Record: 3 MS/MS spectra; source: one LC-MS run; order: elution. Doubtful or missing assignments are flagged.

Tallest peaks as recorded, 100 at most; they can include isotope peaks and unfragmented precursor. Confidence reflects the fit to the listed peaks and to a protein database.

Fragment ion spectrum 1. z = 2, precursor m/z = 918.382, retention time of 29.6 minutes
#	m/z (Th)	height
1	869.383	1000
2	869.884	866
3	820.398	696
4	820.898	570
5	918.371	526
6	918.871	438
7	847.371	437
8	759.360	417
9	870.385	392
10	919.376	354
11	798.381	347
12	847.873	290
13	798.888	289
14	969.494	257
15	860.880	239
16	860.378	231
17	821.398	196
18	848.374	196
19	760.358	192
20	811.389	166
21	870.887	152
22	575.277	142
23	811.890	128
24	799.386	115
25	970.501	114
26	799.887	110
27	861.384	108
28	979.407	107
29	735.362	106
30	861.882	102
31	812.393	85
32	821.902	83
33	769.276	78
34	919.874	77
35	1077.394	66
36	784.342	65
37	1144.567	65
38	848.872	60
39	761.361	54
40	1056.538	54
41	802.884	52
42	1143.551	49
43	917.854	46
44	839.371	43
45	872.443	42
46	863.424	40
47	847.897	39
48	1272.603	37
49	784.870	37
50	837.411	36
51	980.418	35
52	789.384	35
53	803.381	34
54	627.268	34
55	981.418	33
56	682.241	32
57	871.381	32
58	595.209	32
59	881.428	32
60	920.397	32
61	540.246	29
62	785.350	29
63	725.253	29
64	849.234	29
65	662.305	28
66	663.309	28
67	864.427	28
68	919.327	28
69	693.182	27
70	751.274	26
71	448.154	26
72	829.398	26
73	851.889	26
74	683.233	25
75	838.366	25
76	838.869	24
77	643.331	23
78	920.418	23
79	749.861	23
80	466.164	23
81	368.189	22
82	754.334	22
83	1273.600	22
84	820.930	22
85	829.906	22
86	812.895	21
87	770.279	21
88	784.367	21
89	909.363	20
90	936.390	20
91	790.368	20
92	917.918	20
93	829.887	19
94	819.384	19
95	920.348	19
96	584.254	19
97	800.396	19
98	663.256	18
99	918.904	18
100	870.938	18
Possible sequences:
- TS(ph)S(ph)KESSPIPSPTSDR [55%]
- T(ph)SS(ph)KESSPIPSPTSDR [40%]
The site of the modification is ambiguous.
From protein: Spectrin beta chain, non-erythrocytic 1 (SPTBN1, Q01082)
Observed mass: 1834.749 Da
Peak annotations (top candidate):
mz,ion
869.383,precursor-H3PO4++
869.884,precursor-H3PO4++ isotope
918.371,precursor++
918.871,precursor++ isotope
759.360,y7+
870.385,precursor-H3PO4++ 2nd isotope
919.376,precursor++ 2nd isotope
969.494,y9+
760.358,y7+ isotope
870.887,precursor-H3PO4++ 3rd isotope
575.277,y5+
970.501,y9+ isotope
979.407,b9-H3PO4+
735.362,y14-H3PO4++
769.276,b7-H3PO4+
919.874,precursor++ 3rd isotope
1077.394,b9+
784.342,y14++
761.361,y7+ 2nd isotope
1056.538,y10+
1143.551,y11+
872.443,y8+
1272.603,y12+
980.418,b9-H3PO4+ isotope
981.418,b9-H3PO4+ 2nd isotope
682.241,b6-H3PO4+
595.209,b5-H3PO4+
849.234,b7-H2O+
662.305,y6+
693.182,b5+
466.164,b4-H3PO4+
1273.600,y12+ isotope
770.279,b7-H3PO4+ isotope
909.363,precursor-H2O++

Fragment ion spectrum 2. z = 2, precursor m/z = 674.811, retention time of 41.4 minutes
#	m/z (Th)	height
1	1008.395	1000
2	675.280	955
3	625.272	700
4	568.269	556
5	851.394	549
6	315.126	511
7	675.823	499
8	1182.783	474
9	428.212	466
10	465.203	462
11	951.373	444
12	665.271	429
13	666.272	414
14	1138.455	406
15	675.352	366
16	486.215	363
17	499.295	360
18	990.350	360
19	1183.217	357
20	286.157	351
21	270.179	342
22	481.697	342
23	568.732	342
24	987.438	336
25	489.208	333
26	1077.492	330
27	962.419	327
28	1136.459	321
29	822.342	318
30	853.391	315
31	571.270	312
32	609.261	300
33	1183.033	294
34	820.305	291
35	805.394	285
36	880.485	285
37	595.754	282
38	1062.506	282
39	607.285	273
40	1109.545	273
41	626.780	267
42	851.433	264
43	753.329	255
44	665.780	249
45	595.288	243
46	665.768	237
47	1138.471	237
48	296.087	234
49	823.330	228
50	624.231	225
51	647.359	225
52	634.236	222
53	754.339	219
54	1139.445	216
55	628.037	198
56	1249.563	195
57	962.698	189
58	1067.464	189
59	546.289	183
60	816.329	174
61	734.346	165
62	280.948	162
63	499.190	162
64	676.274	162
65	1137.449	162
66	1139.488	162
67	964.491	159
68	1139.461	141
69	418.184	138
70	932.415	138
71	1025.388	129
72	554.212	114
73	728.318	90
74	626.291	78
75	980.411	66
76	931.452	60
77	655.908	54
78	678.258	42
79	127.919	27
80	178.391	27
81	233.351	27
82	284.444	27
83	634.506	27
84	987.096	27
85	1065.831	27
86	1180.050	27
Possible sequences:
- VIGAGEFGEVY(ph)K [99%]
Calculated mass: 1347.6112 Da
Observed mass: 1347.607 Da
Peak annotations:
mz,ion
1008.395,y8+
625.272,y11++
315.126,int GAGE
951.373,y7+
270.179,b3+
568.732,y10++
489.208,y3+
1136.459,y10+
822.342,y6+
1249.563,y11+

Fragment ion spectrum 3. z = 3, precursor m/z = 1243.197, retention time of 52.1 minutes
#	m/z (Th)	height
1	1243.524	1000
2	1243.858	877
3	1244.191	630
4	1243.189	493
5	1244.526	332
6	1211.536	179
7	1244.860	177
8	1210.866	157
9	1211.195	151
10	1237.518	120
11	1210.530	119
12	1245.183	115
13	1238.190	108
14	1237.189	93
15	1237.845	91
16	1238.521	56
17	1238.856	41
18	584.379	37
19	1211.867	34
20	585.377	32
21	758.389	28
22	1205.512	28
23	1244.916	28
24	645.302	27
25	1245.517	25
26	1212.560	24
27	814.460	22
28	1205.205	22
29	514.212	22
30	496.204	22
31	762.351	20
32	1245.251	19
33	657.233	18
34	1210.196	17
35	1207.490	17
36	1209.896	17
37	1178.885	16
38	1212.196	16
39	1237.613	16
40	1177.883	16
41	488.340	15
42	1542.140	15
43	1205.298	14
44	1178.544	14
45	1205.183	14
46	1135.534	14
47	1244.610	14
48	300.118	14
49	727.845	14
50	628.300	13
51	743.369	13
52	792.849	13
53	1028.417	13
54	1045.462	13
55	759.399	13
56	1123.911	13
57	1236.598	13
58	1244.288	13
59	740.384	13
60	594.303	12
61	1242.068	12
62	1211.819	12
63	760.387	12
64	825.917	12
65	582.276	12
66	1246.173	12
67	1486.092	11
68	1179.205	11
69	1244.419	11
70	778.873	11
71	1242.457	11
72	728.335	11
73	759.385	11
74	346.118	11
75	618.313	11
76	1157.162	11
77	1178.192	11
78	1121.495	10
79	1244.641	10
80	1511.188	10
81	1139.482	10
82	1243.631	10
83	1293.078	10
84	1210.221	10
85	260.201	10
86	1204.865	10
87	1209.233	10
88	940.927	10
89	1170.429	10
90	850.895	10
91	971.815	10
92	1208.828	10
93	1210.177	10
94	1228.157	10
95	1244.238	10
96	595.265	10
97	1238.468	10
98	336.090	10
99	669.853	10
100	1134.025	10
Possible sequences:
- EDVSTLIGDDLAS(ph)C(cam)KDETDES(ph)SKEETEPQVLK [20%]
- EDVSTLIGDDLAS(ph)C(cam)KDETDESS(ph)KEETEPQVLK [20%]
- EDVSTLIGDDLASC(cam)KDET(ph)DESS(ph)KEETEPQVLK [15%]
- EDVSTLIGDDLASC(cam)KDET(ph)DES(ph)SKEETEPQVLK [15%]
- anything else [30%]
The site of the modification is ambiguous.
Observed mass: 3726.569 Da
Peak annotations (top candidate):
mz,ion
1243.524,precursor+++ isotope
1243.858,precursor+++ 2nd isotope
1244.191,precursor+++ 3rd isotope
1243.189,precursor+++
1211.536,precursor-H3PO4+++ 3rd isotope
1210.866,precursor-H3PO4+++ isotope
1211.195,precursor-H3PO4+++ 2nd isotope
1237.518,precursor-H2O+++ isotope
1210.530,precursor-H3PO4+++
1238.190,precursor-H2O+++ 3rd isotope
1237.189,precursor-H2O+++
1237.845,precursor-H2O+++ 2nd isotope
584.379,y5+
758.389,b7+
645.302,b6+
814.460,y7+
514.212,b5-H2O+
1542.140,y26++
727.845,y12++
743.369,y13-H3PO4++
1045.462,b10+
759.399,b7+ isotope
740.384,b7-H2O+
1293.078,y22-H3PO4++
260.201,y2+

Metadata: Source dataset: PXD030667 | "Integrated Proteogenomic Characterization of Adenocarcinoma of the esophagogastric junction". Organism of origin: Homo sapiens. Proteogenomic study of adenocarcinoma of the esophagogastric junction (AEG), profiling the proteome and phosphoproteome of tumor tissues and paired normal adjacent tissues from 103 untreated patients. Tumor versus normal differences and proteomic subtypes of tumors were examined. The protease used was trypsin. Mass spectrometer: autoflex.